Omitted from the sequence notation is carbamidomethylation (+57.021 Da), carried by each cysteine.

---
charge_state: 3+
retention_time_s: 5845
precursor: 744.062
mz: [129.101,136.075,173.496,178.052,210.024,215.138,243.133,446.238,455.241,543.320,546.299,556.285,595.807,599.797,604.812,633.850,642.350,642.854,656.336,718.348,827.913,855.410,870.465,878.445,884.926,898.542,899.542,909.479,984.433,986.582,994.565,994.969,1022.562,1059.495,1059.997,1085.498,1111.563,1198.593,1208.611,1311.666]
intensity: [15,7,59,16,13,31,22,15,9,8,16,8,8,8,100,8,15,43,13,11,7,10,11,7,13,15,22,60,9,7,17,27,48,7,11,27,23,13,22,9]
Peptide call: QSRPPLTELPPGSPETPGLEK
Confidence: highly likely
Calculated mass: 2229.1641 Da
Cleavages seen: 4 of 20
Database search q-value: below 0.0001
Taxon: Mus musculus
Precursor neutral mass: 2229.164 Da
Order not shown by the fragments: Q1-E8, P11-S13, P14-K21
What each peak is: 129.101 = y1-18, 446.238 = b8-18^2, 455.241 = b8^2, 556.285 = y11^2, 595.807 = y12-18^2, 604.812 = y12^2, 870.465 = y8, 909.479 = b8, 994.565 = a9, 1022.562 = b9, 1111.563 = y11, 1208.611 = y12
Likely co-fragmented peptide: IEGYDDQVLITEHGDLGNSR [z=3] - 243.133 = b2, 546.299 = y5, 718.348 = y7, 855.410 = y8, 1085.498 = y10, 1311.666 = y12

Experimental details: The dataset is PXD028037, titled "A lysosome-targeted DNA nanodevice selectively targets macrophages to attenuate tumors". Sample: Mus musculus. Enzyme used for proteolysis: trypsin. Fragment spectra were generated by HCD and measured on Orbitrap Fusion Lumos.